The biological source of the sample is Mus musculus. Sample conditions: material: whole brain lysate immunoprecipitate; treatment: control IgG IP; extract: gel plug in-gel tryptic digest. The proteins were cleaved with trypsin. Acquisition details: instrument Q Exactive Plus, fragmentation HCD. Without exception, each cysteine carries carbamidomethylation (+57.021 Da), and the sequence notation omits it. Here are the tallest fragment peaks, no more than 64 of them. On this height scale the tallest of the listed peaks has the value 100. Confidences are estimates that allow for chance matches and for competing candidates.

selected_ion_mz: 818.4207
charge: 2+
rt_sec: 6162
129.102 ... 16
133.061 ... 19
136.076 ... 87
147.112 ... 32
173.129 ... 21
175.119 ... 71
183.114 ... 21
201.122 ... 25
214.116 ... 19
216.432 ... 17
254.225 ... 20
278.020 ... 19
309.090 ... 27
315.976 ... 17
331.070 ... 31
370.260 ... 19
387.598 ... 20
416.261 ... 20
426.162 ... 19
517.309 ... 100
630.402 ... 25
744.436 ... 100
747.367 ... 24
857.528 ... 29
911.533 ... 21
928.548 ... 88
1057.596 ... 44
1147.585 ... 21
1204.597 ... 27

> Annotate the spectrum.
175.119 = y1 +R; 416.261 = y3 +QL; 517.309 = y4 +T; 630.402 = y5 +L; 744.436 = y6 +N; 857.528 = y7 +L; 928.548 = y8 +A; 1057.596 = y9 +E; 201.122 = b2 +VT; 911.533 = y8-NH3; 183.114 = b2-H2O; 173.129 = a2

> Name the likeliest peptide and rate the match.
1. VTSGSM(+15.99)EALNLTQLR [99%]

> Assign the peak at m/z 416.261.
Peak at m/z 416.261, assigned y3: the last 3 residues (QLR), charge 1+.

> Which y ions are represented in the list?
y1, y3, y4, y5, y6, y7, y8 and y9.